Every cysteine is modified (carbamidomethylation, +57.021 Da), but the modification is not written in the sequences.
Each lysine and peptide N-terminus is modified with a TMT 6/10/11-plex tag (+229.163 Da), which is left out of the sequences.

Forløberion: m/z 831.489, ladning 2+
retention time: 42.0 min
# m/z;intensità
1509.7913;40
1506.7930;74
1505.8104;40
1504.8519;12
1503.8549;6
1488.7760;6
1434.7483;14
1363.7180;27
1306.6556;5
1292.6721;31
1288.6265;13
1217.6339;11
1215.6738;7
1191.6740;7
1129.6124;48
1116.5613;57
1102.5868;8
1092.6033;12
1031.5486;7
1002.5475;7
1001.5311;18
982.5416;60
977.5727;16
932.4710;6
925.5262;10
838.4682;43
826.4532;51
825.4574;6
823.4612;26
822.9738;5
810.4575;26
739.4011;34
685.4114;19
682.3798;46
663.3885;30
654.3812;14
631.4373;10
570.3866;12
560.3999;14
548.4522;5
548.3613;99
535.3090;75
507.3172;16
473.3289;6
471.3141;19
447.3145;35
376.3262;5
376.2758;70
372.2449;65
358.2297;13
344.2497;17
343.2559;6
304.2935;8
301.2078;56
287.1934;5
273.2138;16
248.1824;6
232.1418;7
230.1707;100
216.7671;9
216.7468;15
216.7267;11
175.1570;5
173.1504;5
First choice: GALVDCSVALAK [high, 99%]
Mods: only the fixed ones; Monoisotopic mass: 1660.9588 Da; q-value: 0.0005; Observed mass: 1660.963 Da
Ions assigned: 230.1707: cleaved tag, 376.2758: y(1), 447.3145: y(2), 471.3141: b(3), 685.4114: b(5), 977.5727: y(7), 560.3999: y(3), 358.2297: b(2), 570.3866: b(4), 1092.6033: y(8), 631.4373: y(4), 1102.5868: b(9), 1215.6738: b(10), 1031.5486: b(8), 1191.6740: y(9), 932.4710: b(7), 287.1934: b(1), 822.9738: parent-NH3++

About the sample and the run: Sampled organism(s): Rattus norvegicus. Recorded for this sample: material: adenohypophysis; multiplexed conditions: negative control and GnRH (gonadorelin) treated. Protease: trypsin. Instrument used: Q Exactive HF. Fragmentation used: HCD.